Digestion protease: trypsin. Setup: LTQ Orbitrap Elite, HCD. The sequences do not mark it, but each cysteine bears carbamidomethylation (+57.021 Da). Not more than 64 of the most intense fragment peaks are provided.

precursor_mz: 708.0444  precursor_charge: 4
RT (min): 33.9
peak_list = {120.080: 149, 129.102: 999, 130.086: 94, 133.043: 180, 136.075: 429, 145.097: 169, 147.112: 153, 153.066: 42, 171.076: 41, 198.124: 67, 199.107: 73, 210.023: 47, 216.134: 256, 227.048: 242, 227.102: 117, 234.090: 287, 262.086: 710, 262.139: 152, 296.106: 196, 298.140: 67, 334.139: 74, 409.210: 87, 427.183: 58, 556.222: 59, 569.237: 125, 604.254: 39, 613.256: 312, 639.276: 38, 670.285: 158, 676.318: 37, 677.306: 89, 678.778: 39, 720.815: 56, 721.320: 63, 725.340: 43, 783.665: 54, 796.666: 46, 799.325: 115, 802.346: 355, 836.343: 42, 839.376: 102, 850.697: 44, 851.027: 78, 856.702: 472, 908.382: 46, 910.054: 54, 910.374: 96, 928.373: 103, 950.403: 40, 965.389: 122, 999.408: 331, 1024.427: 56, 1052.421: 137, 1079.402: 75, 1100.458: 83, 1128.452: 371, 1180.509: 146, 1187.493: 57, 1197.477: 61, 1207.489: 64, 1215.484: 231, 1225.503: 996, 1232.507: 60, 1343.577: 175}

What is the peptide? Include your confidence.
TCYGGSRGFNCESKPEAEETCFDK (99%)

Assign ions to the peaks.
120.080 [Imm-F], 129.102 [y1-H2O], 130.086 [y1-NH3], 133.043 [Imm-C(cam)], 136.075 [Imm-Y], 147.112 [y1], 198.124 [int(SK-H2O)], 199.107 [int(PE-CO)], 216.134 [int(SK)], 227.102 [int(PE)], 234.090 [a2], 262.086 [b2], 262.139 [y2], 298.140 [int(PEA)], 409.210 [y3], 427.183 [int(PEAE)], 556.222 [y9-NH3²⁺], 569.237 [y4], 604.254 [y10-H2O²⁺], 613.256 [y10²⁺], 670.285 [y5], 677.306 [y11²⁺], 720.815 [y12²⁺], 721.320 [y12²⁺ 13C], 799.325 [y6], 802.346 [y21³⁺], 856.702 [y22³⁺], 910.054 [y23³⁺], 910.374 [y7-H2O], 928.373 [y7], 999.408 [y8], 1024.427 [y17²⁺], 1100.458 [b10], 1128.452 [y9], 1207.489 [y10-H2O], 1225.503 [y10]

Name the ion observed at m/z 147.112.
m/z 147.112 represents y1, namely the last residue (K), charge 1+.